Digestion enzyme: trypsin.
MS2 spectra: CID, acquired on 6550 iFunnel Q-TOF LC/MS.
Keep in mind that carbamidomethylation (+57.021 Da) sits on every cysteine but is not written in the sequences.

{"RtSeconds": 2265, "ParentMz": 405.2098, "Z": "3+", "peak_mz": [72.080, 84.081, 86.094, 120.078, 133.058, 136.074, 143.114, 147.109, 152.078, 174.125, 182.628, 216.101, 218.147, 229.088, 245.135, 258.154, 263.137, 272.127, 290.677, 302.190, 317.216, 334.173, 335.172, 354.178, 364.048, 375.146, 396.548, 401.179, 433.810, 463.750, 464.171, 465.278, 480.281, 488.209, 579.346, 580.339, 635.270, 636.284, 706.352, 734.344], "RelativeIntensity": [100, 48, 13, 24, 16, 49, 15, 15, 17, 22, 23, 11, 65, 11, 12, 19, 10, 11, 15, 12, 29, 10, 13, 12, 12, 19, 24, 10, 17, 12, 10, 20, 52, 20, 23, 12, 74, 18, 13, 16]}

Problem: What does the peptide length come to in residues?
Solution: Residue count: 10.

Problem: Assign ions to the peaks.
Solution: y2+ +AK (218.147); y3+ +V (317.216); y4+ +Y (480.281); y5+ +V (579.346); b3+ +DRE (401.179); b4+ +S (488.209); b5+ +F (635.270); b6+ +V (734.344); a6+ (706.352); VY internal (263.137); SFV internal (334.173); V immonium (72.080); K-NH3 immonium (84.081); F immonium (120.078); Y immonium (136.074)

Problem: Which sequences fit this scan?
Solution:
1. DRESFVYVAK [99%]

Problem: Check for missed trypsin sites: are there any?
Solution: 1 missed: after R2.

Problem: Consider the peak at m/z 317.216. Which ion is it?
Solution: m/z: 317.216 | Ion: y3+ | Description: the last 3 residues (VAK), charge 1+

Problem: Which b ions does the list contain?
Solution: b3, b4, b5 and b6.